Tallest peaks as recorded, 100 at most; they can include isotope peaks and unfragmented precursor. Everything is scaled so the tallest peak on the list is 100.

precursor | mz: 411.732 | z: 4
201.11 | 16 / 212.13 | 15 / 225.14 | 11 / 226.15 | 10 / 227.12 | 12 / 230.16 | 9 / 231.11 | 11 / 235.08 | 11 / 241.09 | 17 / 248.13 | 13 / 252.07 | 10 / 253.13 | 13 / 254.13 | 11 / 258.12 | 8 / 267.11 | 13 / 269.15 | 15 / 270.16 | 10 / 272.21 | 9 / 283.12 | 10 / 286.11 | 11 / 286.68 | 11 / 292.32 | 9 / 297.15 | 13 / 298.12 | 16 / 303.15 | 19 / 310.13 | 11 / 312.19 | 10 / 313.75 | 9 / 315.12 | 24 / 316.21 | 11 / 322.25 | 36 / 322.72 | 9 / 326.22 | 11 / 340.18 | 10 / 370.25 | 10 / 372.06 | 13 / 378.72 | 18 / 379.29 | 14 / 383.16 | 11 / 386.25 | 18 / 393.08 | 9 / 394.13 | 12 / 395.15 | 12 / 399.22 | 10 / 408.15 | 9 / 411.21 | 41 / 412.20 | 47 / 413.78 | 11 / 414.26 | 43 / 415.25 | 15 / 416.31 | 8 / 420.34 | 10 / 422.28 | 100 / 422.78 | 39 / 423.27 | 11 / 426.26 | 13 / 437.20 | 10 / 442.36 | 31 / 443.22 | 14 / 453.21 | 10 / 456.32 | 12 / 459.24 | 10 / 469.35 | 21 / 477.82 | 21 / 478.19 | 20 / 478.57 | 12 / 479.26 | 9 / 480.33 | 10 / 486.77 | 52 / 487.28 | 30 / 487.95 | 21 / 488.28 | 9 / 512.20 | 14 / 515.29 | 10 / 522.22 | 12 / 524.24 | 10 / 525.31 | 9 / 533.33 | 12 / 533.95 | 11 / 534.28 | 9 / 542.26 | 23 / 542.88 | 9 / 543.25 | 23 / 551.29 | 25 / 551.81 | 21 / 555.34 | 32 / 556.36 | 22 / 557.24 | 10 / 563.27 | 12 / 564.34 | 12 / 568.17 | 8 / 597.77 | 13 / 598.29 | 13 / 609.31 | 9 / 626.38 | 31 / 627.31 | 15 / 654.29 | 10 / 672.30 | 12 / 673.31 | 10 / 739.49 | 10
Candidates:
1. KADVEEESLALRKR | firm, 99%
Chemical formula: C69H122N22O24 | Monoisotopic mass: 1642.9002 Da | Matched intensity: 19% | Bond coverage: 7 of 13 | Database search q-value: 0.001 | Source protein: Proliferation marker protein Ki-67 (MKI67, P46013) | Protein positions: 2245-2258 | Neutral mass: 1642.899 Da | Order not shown by the fragments: K1-D3, S8-L9, A10-L11, K13-R14
Matched peaks: y(2) +KR (303.15), y(3) +R (459.24), y(5) 2+ +AL (322.25), y(7) 2+ +SL (422.28), y(8) 2+ +E (486.77), b(3) +KAD (315.12), b(4) +V (414.26), b(6) +EE (672.30), b(4) M+1 (415.25)

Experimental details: The analysed material came from Homo sapiens. Proximity labeling with split TurboID in HEK293A cells co-transfected with NTD-RRP1B and CTD-PP1g, labeled with biotin for 4 h, to identify proteins near the RRP1B–PP1γ complex. Biotinylated proteins were affinity-purified and either digested on-bead or separated by SDS-PAGE. Sample details: strain: HEK293A; material: cells; genotype: co-transfected NTD-RRP1B and CTD-PP1g split TurboID; treatment: biotin labeling; time: 4 h biotin labeling; extract: streptavidin affinity purification, on-bead digestion. The digest was prepared with trypsin. The instrument in this experiment was LTQ Orbitrap; ions were fragmented by HCD. The fragment scans are low resolution (about ±0.5 m/z).